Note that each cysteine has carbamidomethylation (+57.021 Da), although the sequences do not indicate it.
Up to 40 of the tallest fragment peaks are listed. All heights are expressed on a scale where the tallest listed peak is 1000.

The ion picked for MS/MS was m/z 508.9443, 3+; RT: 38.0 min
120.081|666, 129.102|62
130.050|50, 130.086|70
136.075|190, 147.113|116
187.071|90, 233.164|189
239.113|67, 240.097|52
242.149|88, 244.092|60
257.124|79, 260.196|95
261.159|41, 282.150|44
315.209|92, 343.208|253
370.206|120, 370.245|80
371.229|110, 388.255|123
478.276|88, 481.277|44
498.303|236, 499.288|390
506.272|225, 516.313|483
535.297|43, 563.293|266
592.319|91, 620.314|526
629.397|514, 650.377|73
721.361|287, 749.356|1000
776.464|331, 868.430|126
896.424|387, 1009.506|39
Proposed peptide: RSVYGGEFIQQLK
Confidence in the match: 99%
Share of listed intensity explained: 96%; Bonds covered: 10 of 12; Organism: Homo sapiens; Neutral mass: 1523.811 Da; Order not fixed by the main ion series: R1-V3
Peaks accounted for:
120.081|666 "imm(F)", 129.102|62 "y1-H2O"
130.050|50 "?", 130.086|70 "y1-NH3"
136.075|190 "imm(Y)", 147.113|116 "y1"
187.071|90 "int GE", 233.164|189 "int FI-CO"
239.113|67 "?", 240.097|52 "?"
242.149|88 "int IQ", 244.092|60 "int GGE"
257.124|79 "int QQ", 260.196|95 "y2"
261.159|41 "int FI", 282.150|44 "b5^2"
315.209|92 "a3", 343.208|253 "b3"
370.206|120 "int IQQ", 370.245|80 "y3-H2O"
371.229|110 "y3-NH3", 388.255|123 "y3"
478.276|88 "a4", 481.277|44 "?"
498.303|236 "y4-H2O", 499.288|390 "y4-NH3"
506.272|225 "b4", 516.313|483 "y4"
535.297|43 "a5", 563.293|266 "b5"
592.319|91 "a6", 620.314|526 "b6"
629.397|514 "y5", 650.377|73 "?"
721.361|287 "a7", 749.356|1000 "b7"
776.464|331 "y6", 868.430|126 "a8"
896.424|387 "b8", 1009.506|39 "b9"

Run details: The sample material stems from Homo sapiens. The fragmentation method was HCD.